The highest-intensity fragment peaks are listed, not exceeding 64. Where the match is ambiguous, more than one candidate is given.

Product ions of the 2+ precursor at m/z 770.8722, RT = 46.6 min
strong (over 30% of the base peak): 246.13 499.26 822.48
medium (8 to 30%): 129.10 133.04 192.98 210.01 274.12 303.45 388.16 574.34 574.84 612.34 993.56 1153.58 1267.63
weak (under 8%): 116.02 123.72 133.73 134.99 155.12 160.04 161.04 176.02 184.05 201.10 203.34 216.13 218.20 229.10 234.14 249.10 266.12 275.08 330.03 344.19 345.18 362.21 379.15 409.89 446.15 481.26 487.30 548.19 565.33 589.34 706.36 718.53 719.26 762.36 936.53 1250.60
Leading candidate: C(+57.02)INC(+57.02)GNPILHQSK (confident)
Modified residues: carbamidomethylation on C1 and carbamidomethylation on C4; Elemental formula: C63H105N21O20S2; Calculated monoisotopic mass: 1539.7286 Da; Error: +0.8 ppm; Bonds covered: 9 of 12; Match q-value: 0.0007
Fragment matches:
y(1)-H2O 129.10
a(1) 133.04
y(2)-H2O 216.13
y(2) 234.14
a(2) 246.13
int(HQ) 266.12
b(2) 274.12
int(NC(+57.02)) 275.08
y(3)-H2O 344.19
y(3)-NH3 345.18
y(3) 362.21
b(3) 388.16
int(NC(+57.02)GN) 446.15
y(4)-H2O 481.26
y(4) 499.26
b(4) 548.19
y(5) 612.34
b(6) 719.26
prec-NH3 2+ 762.36
y(7) 822.48
y(8) 936.53
y(9) 993.56
y(10) 1153.58
y(11)-NH3 1250.60
y(11) 1267.63

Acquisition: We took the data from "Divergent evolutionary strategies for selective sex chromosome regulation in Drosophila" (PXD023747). The sample was obtained from Drosophila virilis. Sample conditions: treatment: FLAG pull-down of MSL2vir-FLAG; extract: anti-FLAG affinity purification, on-bead tryptic digest. Proteins were subjected to digestion with trypsin. These are HCD spectra acquired on Q Exactive HF.